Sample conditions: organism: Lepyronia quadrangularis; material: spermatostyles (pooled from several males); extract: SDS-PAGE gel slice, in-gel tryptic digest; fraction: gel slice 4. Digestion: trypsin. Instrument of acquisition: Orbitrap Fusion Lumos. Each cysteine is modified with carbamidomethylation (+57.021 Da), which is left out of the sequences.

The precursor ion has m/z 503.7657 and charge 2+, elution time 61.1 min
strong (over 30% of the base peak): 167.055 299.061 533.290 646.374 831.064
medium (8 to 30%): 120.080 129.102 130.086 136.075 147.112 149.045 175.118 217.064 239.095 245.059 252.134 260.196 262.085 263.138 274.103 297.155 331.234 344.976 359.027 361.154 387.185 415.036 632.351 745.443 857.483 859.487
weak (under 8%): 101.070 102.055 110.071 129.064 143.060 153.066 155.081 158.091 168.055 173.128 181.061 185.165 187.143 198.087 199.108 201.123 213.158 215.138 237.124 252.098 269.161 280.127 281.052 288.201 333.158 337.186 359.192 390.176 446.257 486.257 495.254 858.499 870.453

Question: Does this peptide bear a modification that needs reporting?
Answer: Yes. Mods: oxidation on M1.

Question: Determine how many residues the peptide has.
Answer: 9 residues in total.

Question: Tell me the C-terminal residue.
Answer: Lysine (K)

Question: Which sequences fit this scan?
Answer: M[+15.9949]NVLSDALK
Conf.: 99%

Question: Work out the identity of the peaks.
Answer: y1 (147.112), y2 (260.196), y3 (331.234), y4 (446.257), y5 (533.290), y6 (646.374), y7 (745.443), y8 (859.487), b2 (262.085), b3 (361.154), y1-H2O (129.102), y1-NH3 (130.086), b2-CH4SO (198.087), b2-NH3 (245.059), b3-CH4SO (297.155), a3 (333.158), parent-NH3^2 (495.254), SDA internal (274.103), LSDA internal (387.185)

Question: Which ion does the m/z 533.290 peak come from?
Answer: m/z 533.290 is identified as y5, representing the last 5 residues (SDALK), charge 1+.